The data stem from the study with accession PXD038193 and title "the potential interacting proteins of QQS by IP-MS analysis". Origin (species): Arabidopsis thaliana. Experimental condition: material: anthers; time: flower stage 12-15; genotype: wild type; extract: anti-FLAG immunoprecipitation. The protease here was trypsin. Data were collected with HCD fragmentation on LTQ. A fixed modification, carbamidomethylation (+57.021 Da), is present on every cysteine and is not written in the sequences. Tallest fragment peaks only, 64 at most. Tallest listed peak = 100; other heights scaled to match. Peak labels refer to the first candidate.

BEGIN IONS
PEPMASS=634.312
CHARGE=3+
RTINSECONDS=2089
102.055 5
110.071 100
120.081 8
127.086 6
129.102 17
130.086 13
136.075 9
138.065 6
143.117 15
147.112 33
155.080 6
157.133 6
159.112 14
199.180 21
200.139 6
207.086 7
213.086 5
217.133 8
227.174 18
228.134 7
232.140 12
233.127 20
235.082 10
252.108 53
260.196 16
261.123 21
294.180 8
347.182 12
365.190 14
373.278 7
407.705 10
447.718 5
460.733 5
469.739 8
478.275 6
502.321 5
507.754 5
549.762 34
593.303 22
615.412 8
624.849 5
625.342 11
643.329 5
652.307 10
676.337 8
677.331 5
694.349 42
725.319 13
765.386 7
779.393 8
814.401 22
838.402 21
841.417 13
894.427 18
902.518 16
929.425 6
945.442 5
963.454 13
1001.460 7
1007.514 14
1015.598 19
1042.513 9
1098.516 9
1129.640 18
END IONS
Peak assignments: 102.055 [immonium E]; 110.071 [immonium H]; 120.081 [immonium F]; 129.102 [y(1)-18]; 130.086 [y(1)-17]; 147.112 [y(1)]; 200.139 [a(2)]; 228.134 [b(2)]; 294.180 [y(2)]; 460.733 [y(9)-18^2]; 469.739 [y(9)^2]; 478.275 [b(4)]; 593.303 [y(6)]; 676.337 [b(6)-18]; 694.349 [b(6)]; 841.417 [y(8)]; 945.442 [b(9)-18]; 963.454 [b(9)]
Candidate: LNLHSEPDGPFTGNGAFK (98%)
Mods: none
Chemical formula: C85H125N23O27
Calculated monoisotopic mass: 1899.9115 Da
Share of listed intensity explained: 36%
Backbone bonds with an ion: 8 of 17
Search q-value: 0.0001
Precursor neutral mass: 1899.914 Da
Further peaks fit a co-eluting peptide: HNITADIELIK (2+, m/z 633.86): 252.108 [b(2)]; 260.196 [y(2)]; 365.190 [b(3)]; 373.278 [y(3)]; 502.321 [y(4)]; 652.307 [b(6)]; 765.386 [b(7)]; 894.427 [b(8)]; 902.518 [y(8)]; 1007.514 [b(9)]; 1015.598 [y(9)]; 1129.640 [y(10)]